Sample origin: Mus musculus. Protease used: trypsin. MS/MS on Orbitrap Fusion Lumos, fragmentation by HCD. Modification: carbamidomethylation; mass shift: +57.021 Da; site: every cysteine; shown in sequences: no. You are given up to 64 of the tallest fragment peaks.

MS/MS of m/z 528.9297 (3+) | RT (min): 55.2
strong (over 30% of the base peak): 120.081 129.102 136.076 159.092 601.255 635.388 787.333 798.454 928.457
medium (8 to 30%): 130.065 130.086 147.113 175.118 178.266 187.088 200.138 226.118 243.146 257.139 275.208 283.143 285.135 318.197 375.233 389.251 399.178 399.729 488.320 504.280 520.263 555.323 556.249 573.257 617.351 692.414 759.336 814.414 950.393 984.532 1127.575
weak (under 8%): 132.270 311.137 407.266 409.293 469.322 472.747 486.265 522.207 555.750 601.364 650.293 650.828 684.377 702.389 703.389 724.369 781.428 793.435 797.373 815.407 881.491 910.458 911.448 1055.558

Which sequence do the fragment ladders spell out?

In neutral form, the 3+ precursor at m/z 528.9297 has a mass of 1583.767 Da.

The y series is read from the C-terminus and starts from water plus a proton (19.018):
y1 147.113: +128.095 = K
y2 275.208: +128.095 = K
y3 389.251: +114.043 = N
y4 488.320: +99.069 = V
y5 635.388: +147.068 = F
y6 798.454: +163.066 = Y
y7 984.532: +186.078 = W
Gap from the last y ion to MH+: 600.24 = a stretch of undetermined residues

b fragments, read from the N-terminus, starting with one proton (1.007):
b2 285.135: +284.128 = a gap that may be F + H (this step gives no order)
b ion 399.178: +114.043 = perhaps N, or G + G
b ion 601.255: +202.077 = a gap that may be A + M, or D + S, or T + T (this step gives no order)
b ion 787.333: +186.078 = W
b ion 950.393: +163.060 = Y

Putting the steps together: [gap 284.128][gap 114.043][gap 202.077]WYFVNKK. This is not a full sequence.

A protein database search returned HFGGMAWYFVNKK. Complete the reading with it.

The gap of 284.128 is HF, calculated 284.127.
The gap of 114.043 is GG, calculated 114.043.
The gap of 202.077 is MA, calculated 202.078.
Total: 1583.771 Da calculated, 1583.767 Da from the precursor.

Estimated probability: 99%
Annotation:
b6	601.255
Imm-W	159.092
y5	635.388
Imm-Y	136.076
y6	798.454
y1-H2O	129.102
b7	787.333
Imm-F	120.081
y4	488.320
y1	147.113
y3	389.251
internal NK	243.146
a6	573.257
b2	285.135
y7	984.532
b4	399.178
a7	759.336
y6(2+)	399.729
a2	257.139
b8	950.393
y1-NH3	130.086
y2	275.208
y5(2+)	318.197
internal YF-CO	283.143
y12(2+)	724.369
y6-NH3	781.428
internal YF	311.137
y11(2+)	650.828